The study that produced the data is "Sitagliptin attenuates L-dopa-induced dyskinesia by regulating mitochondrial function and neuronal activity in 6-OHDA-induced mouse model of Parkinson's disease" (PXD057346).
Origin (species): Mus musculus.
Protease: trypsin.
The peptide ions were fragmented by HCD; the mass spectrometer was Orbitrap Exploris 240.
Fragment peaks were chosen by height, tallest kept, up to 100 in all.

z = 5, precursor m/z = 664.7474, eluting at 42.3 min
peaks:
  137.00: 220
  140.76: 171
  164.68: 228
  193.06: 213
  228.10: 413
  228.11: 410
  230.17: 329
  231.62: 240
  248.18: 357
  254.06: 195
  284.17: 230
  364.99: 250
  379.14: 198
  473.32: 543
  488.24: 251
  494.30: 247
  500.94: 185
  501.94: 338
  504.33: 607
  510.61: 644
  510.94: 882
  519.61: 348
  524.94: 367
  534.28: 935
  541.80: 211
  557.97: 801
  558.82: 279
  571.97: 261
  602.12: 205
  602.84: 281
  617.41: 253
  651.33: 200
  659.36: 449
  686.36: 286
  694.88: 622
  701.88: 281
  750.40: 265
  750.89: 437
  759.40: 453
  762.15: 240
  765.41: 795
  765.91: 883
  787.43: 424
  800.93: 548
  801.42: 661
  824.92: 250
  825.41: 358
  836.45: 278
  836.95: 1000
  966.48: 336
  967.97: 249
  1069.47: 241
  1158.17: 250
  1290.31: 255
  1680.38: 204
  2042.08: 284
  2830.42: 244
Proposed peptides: {"(tmt)-K(tmt)EEREAEAQAAMEANSEGSLTRPK(tmt)": "good"}
Modified residues: a TMT 6/10/11-plex tag on the N-terminus, a TMT 6/10/11-plex tag on K1 and a TMT 6/10/11-plex tag on K24; Chemical formula: C130[13C]12H238N37[15N]3O48S; Precursor error: -13.2 ppm; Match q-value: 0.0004; Source protein: Complexin-1 (Cplx1, P63040); Protein positions: 75-98; Precursor neutral mass: 3318.701 Da; Residues the ladder does not order: K1-Q9, N15-S16, G18-R22, P23-K24
Peaks accounted for: 534.28 b10^3, 765.91 b9^2+i, 510.94 b9^3+i, 557.97 b11^3, 765.41 b9^2, 801.42 b10^2+i, 510.61 b9^3, 694.88 y11^2, 800.93 b10^2, 473.32 y2, 759.40 y12^2, 659.36 y10^2, 750.89 y12-NH3^2, 825.41 y13^2+i, 966.48 b13^2, 230.17 tag ion, 686.36 y11-NH3^2, 558.82 y8^2, 836.45 b11^2, 750.40 y12-H2O^2, 824.92 y13^2, 494.30 y7^2